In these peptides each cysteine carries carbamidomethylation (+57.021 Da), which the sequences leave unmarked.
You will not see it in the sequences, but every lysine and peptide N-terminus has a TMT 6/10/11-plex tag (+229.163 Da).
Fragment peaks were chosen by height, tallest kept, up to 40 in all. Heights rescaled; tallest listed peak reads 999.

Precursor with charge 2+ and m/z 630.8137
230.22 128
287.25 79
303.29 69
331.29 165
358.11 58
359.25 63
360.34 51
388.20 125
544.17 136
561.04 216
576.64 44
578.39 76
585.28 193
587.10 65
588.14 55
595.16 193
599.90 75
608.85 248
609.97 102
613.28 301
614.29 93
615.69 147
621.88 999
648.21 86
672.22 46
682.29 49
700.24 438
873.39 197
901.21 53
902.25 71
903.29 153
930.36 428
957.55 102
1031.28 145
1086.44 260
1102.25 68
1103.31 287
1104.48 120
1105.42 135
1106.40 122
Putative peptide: TGPQSPCER, 0.99
Mods: only the fixed ones | Elemental formula: C48[13C]4H86N15[15N]O18S | Calculated monoisotopic mass: 1259.6131 Da | Precursor error: -0.2 ppm | Share of listed intensity explained: 57% | Bond coverage: 6 of 8 | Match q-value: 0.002 | Protein: 480-kDa ankyrinG (Ank3, W6PPR4) | Location: 4036-4044 | Taxon: Mus musculus | Residues the ladder does not order: P3-Q4, P6-C7
Annotation: y5 = 648.21 | y7 = 873.39 | y8 = 930.36 | b1 = 331.29 | b2 = 388.20 | b4 = 613.28 | b5 = 700.24 | b7 = 957.55 | b8 = 1086.44 | y4-17 = 544.17 | b5-18 = 682.29 | a1 = 303.29 | a4 = 585.28 | prec-18^2+ = 621.88 | b4 isotope = 614.29

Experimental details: Derived from Mus musculus. Protease used: trypsin. Fragmentation type: CID. Expect fragment mass errors of up to 0.5 m/z.